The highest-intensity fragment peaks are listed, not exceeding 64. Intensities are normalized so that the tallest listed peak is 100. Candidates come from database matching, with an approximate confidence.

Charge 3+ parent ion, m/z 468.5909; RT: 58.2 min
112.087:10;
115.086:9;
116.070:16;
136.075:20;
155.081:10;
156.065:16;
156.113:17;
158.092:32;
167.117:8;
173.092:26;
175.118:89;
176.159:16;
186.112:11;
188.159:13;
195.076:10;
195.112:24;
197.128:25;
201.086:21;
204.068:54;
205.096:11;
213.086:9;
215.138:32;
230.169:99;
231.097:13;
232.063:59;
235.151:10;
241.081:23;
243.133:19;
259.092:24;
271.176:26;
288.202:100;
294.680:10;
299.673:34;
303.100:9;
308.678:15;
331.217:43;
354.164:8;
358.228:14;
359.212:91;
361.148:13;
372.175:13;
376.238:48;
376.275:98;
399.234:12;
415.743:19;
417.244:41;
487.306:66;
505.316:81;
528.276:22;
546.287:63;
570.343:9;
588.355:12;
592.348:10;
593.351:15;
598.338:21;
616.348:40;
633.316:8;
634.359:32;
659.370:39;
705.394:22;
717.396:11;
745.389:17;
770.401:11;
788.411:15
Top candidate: (+229.16)-GTVEEEIIER
ID confidence: 80%
Close rivals: (+229.16)-GTVEEIEIER 15%
Precursor neutral mass: 1402.751 Da
What each peak is for the first candidate: R-NH3 immonium (112.09), y1-NH3 (158.09), y1 (175.12), cleaved tag (230.17), internal EEI-H2O (354.16), internal EEI (372.18), y3-H2O (399.23), y3 (417.24), b3 (487.31), a4 (588.36), b4-H2O (598.34), b4 (616.35), y5 (659.37), a5 (717.40), b5 (745.39), y6-H2O (770.40), y6 (788.41)

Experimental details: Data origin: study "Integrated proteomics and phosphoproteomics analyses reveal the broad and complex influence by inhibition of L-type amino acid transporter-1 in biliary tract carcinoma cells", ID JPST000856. Material from Homo sapiens was analysed. Enzyme: trypsin. Data acquired on Q Exactive.